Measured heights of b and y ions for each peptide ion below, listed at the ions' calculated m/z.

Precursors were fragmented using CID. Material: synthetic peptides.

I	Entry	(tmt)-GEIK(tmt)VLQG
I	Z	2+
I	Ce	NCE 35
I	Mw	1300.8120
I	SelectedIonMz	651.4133
# m/z (Th)	norm. int.	Annotation
287.1917	3	b1
416.2343	16	b2
443.7917	35	b4^2
493.3260	65	b5^2
529.3184	6	b3
549.8680	100	b6^2
613.8973	79	b7^2
773.5082	10	y5
886.5762	18	b4
985.6447	5	b5
1015.6349	2	y7
1098.7288	5	b6
END

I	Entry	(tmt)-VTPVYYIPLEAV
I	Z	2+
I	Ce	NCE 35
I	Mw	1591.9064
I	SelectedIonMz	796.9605
# m/z (Th)	norm. int.	Annotation
318.1660	1	y3
430.2863	2	b2
528.3028	55	y5
626.4075	5	b4
641.3868	8	y6
789.4708	2	b5
952.5341	11	b6
967.5135	3	y8
1065.6182	100	b7
1066.5819	44	y9
1163.6346	2	y10
1264.6824	1	y11
1275.7550	3	b9
END

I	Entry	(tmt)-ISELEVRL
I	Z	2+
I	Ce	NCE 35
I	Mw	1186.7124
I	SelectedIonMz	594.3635
# m/z (Th)	norm. int.	Annotation
315.2027	4	y5^2
343.2543	7	b1
387.2714	72	y3
430.2863	3	b2
516.3140	4	y4
528.8162	31	b7^2
559.3289	19	b3
629.3981	13	y5
672.4130	13	b4
758.4407	2	y6
801.4556	100	b5
845.4727	16	y7
900.5240	9	b6
END

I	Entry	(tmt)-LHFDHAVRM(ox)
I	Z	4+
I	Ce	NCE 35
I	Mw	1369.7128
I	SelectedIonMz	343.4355
# m/z (Th)	norm. int.	Annotation
240.6602	38	b2^2
293.8273	50	b5^3
297.8096	2	y7^3
314.1944	2	b3^2
315.1630	33	y5^2
317.5064	10	b6^3
322.1544	29	y2
343.2543	5	b1
372.6765	36	y6^2
402.5629	14	b8^3
421.2228	26	y3
440.2374	100	b5^2
446.2107	60	y7^2
475.7559	17	b6^2
480.3132	10	b2
492.2599	17	y4
742.4086	5	b4
END

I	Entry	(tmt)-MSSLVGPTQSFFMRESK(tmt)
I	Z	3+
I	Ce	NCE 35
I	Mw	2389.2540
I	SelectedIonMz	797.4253
# m/z (Th)	norm. int.	Annotation
361.2107	13	b1
374.7294	2	y4^2
376.2757	12	y1
440.2496	2	y5^2
448.2427	10	b2
463.3078	22	y2
513.7838	5	y6^2
535.2748	25	b3
587.3181	7	y7^2
592.3503	18	y3
630.8340	13	y8^2
648.3588	52	b4
694.8633	5	y9^2
745.3871	8	y10^2
747.4272	75	b5
748.4515	35	y4
804.4487	22	b6
822.4243	100	y12^2
871.9585	63	y13^2
879.4919	3	y5
899.9627	12	b14^2
901.5015	3	b7
928.5005	27	y14^2
964.4840	17	b15^2
972.0165	38	y15^2
1002.5491	7	b8
1008.0001	7	b16^2
1015.5325	82	y16^2
1026.5604	3	y6
1130.6077	5	b9
1173.6288	3	y7
1217.6398	3	b10
1260.6608	5	y8
1364.7081	3	b11
1489.7671	3	y10
1586.8198	5	y11
1643.8413	7	y12
END

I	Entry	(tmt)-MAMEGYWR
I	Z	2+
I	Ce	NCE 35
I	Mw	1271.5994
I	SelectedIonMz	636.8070
# m/z (Th)	norm. int.	Annotation
361.2107	26	b1
432.2478	20	b2
524.2616	46	y3
563.2883	21	b3
581.2831	78	y4
692.3309	67	b4
710.3256	2	y5
749.3524	28	b5
841.3661	20	y6
912.4156	100	b6
1098.4950	20	b7
END

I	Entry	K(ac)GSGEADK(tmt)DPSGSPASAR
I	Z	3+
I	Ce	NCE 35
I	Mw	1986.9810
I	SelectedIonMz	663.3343
# m/z (Th)	norm. int.	Annotation
228.1343	5	b2
246.1561	1	y2
315.1663	5	b3
333.1881	1	y3
372.1878	1	b4
404.2252	1	y4
415.2118	19	y9^2
472.7253	1	y10^2
501.2303	20	b5
522.7798	5	b8^2
572.2675	7	b6
580.2933	75	b9^2
588.3100	16	y6
628.8196	5	b10^2
645.3315	38	y7
651.3542	34	y11^2
672.3356	3	b11^2
687.2944	5	b7
700.8464	3	b12^2
708.8677	22	y12^2
732.3635	9	y8
744.3624	41	b13^2
808.9075	9	y14^2
828.4073	3	b15^2
829.4163	100	y9
837.4182	25	y15^2
871.9233	5	b16^2
880.9343	29	y16^2
907.4419	3	b17^2
909.4450	13	y17^2
944.4432	7	y10
1159.5792	10	b9
END

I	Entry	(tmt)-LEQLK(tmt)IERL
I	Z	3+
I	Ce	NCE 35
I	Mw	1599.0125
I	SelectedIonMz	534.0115
# m/z (Th)	norm. int.	Annotation
288.2030	16	y2
343.2543	6	b1
417.2456	2	y3
444.2974	5	y5^2
472.2969	16	b2
500.8394	5	y6^2
535.8524	4	b5^2
564.8687	17	y7^2
592.3943	35	b6^2
600.3555	12	b3
629.3900	20	y8^2
656.9156	100	b7^2
713.4395	19	b4
END

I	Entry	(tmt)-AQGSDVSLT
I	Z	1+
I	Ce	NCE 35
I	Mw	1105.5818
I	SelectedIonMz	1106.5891
# m/z (Th)	norm. int.	Annotation
429.2659	2	b2
573.3194	6	b4
688.3463	100	b5
787.4147	31	b6
874.4468	25	b7
987.5308	18	b8
END